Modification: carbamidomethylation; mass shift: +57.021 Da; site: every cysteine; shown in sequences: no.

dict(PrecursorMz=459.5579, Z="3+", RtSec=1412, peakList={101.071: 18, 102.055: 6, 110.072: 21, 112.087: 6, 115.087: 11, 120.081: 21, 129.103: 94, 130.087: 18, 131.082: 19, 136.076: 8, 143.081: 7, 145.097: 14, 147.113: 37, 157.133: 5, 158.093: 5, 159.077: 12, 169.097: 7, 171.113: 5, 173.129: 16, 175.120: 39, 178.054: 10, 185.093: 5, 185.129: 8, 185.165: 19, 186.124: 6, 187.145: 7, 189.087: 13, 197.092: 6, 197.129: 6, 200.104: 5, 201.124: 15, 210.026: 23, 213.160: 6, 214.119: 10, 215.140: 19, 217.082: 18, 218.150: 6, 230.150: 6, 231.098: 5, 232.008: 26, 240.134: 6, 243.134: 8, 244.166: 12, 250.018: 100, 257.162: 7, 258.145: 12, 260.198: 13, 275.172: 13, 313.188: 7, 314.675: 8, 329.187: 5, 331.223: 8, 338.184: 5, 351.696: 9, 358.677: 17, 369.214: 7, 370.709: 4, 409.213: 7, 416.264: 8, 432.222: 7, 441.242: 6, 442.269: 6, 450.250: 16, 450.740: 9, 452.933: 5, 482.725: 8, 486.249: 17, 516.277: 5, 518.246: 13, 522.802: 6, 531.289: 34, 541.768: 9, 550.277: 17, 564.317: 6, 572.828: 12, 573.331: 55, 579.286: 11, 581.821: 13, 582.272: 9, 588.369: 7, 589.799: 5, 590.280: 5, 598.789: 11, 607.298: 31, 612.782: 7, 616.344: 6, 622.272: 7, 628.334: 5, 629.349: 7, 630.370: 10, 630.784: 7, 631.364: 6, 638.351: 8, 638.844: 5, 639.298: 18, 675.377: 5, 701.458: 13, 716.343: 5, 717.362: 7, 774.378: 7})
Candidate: VNQAM[Oxidation]DEIERR (probable)
Elemental formula: C54H93N19O21S
Explained intensity: 19%
Bond coverage: 8 of 10
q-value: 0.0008
Protein's organism: Ectocarpus siliculosus
Precursor neutral mass: 1375.652 Da
Order not fixed by the main ion series: E7-E9
Annotation: 175.120 is y1; 331.223 is y2; 351.696 is y5++; 409.213 is y6++; 482.725 is y7++; 518.246 is y8++; 582.272 is y9++; 639.298 is y10++; 214.119 is b2; 158.093 is y1-NH3; 486.249 is y8-CH4SO++; 550.277 is y9-CH4SO++; 607.298 is y10-CH4SO++; 630.784 is y10-NH3++; 197.092 is b2-NH3; 186.124 is a2; 101.071 is Q immonium; 102.055 is E immonium; 112.087 is R-NH3 immonium

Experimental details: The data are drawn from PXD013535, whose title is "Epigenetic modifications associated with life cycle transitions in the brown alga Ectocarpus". Taxonomy: Ectocarpus siliculosus. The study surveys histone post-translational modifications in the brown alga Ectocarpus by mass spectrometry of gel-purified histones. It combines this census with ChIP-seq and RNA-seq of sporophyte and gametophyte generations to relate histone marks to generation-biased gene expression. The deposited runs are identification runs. Sample details: strain: Ec32; material: histones from isolated nuclei; extract: acid-extracted histones, SDS-PAGE gel band, protease digest. Proteins were digested with trypsin. Instrument: Q Exactive HF-X, HCD.